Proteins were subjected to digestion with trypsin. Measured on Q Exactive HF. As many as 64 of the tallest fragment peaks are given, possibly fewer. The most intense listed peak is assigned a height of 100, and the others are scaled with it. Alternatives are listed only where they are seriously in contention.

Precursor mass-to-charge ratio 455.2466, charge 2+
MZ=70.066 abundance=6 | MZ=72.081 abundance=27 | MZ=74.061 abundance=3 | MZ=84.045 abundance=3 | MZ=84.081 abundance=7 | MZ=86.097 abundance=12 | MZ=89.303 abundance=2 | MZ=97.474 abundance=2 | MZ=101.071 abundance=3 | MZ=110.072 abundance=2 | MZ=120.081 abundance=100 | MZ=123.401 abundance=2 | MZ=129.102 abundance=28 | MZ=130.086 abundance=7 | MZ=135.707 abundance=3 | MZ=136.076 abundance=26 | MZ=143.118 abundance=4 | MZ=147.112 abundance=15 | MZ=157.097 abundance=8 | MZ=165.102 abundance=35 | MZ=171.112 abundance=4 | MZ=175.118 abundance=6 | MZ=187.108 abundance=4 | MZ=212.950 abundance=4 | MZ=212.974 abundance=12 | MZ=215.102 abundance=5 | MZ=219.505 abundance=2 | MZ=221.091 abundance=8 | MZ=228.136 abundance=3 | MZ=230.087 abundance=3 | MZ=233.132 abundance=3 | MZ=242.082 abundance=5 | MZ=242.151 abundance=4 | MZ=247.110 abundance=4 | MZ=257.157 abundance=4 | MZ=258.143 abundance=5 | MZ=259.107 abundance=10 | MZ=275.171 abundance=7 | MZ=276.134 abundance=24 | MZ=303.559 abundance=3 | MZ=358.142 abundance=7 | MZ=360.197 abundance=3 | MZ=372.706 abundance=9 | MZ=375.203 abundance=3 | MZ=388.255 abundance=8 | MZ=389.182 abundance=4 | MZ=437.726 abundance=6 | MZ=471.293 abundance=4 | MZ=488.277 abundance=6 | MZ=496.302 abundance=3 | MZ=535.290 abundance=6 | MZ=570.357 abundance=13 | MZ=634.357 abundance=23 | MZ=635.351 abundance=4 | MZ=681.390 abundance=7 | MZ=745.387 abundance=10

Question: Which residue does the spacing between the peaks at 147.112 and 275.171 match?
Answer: With a residue mass of 128.059, glutamine (Q) matches the gap of 128.059.

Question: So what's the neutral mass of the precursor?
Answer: Mass (neutral) 908.479 Da, computed as (m/z − 1.00728) × 2.

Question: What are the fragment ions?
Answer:
- immonium F, 120.08
- y1-H2O, 129.10
- immonium V, 72.08
- b2, 276.13
- y5, 634.36
- y1, 147.11
- y5-CH4SO, 570.36
- immonium L/I, 86.10
- y6-NH3, 745.39
- b2-NH3, 259.11
- y3, 388.26
- immonium K-NH3, 84.08
- y2, 275.17
- y1-NH3, 130.09
- y4, 535.29
- y2-NH3, 258.14
- int. VM(+15.99), 247.11
- y4-CH4SO, 471.29
- int. IQ, 242.15
- int. M(+15.99)IQ, 389.18
- immonium Q, 101.07
- int. VM(+15.99)I, 360.20
- b3, 375.20
- int. QV, 228.14
- immonium Q-NH3, 84.05

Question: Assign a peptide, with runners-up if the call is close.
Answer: FQVM(+15.99)IQK, 99%

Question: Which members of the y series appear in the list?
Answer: y1, y2, y3, y4 and y5.

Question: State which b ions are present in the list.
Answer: b2 and b3.

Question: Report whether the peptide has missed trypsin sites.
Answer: Missed cleavages: none.

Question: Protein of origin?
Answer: Trafficking protein particle complex subunit 6B (TRAPPC6B, Q32L78), residues 151 to 157.